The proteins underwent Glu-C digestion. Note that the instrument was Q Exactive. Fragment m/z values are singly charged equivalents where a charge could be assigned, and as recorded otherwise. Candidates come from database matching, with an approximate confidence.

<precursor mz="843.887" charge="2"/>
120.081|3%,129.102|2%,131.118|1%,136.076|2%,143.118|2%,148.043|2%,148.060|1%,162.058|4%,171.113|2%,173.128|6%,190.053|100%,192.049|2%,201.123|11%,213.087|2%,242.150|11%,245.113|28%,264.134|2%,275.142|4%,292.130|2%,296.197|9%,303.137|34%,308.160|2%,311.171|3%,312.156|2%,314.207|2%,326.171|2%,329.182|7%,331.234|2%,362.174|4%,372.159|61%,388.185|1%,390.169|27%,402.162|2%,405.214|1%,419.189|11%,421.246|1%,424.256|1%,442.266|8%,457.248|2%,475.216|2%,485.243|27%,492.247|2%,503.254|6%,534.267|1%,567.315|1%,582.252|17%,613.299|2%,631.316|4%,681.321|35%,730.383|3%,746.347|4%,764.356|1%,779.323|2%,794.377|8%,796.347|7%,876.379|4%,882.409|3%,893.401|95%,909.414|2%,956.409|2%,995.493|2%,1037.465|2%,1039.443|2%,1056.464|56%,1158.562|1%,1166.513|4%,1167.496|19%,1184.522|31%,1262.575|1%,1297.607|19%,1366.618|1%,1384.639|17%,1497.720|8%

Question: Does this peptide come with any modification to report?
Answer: Yes: acetylation on the N-terminus and oxidation on M1.

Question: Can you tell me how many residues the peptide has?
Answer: It has 13 residues.

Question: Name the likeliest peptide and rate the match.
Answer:
1. [Acetyl]-M[Oxidation]LSLQYPDVYRDE (0.99)

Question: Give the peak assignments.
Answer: 148.060 y1, 419.189 y3, 582.252 y4, 681.321 y5, 796.347 y6, 893.401 y7, 1056.464 y8, 1184.522 y9, 1297.607 y10, 1384.639 y11, 1497.720 y12, 190.053 b1, 303.137 b2, 390.169 b3, 503.254 b4, 631.316 b5, 794.377 b6, 402.162 y3-NH3, 779.323 y6-NH3, 876.379 y7-NH3, 1039.443 y8-NH3, 1166.513 y9-H2O, 1167.496 y9-NH3, 1366.618 y11-H2O, 326.171 b3-CH4SO, 372.159 b3-H2O, 485.243 b4-H2O, 567.315 b5-CH4SO, 613.299 b5-H2O, 730.383 b6-CH4SO, 162.058 a1, 275.142 a2, 362.174 a3, 173.128 internal LS-CO, 201.123 internal LS, 213.087 internal PD, 242.150 internal LQ, 264.134 internal QY-CO, 292.130 internal QY, 296.197 internal LSL-H2O, 311.171 internal SLQ-H2O, 312.156 internal PDV, 314.207 internal LSL, 329.182 internal SLQ, 405.214 internal LQY, 442.266 internal LSLQ, 475.216 internal YPDV, 492.247 internal SLQY, 534.267 internal DVYR, 746.347 internal PDVYRD, 136.076 imm. Y

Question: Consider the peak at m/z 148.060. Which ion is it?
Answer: The ion observed at m/z 148.060 is y1. It represents the last residue (E), charge 1+.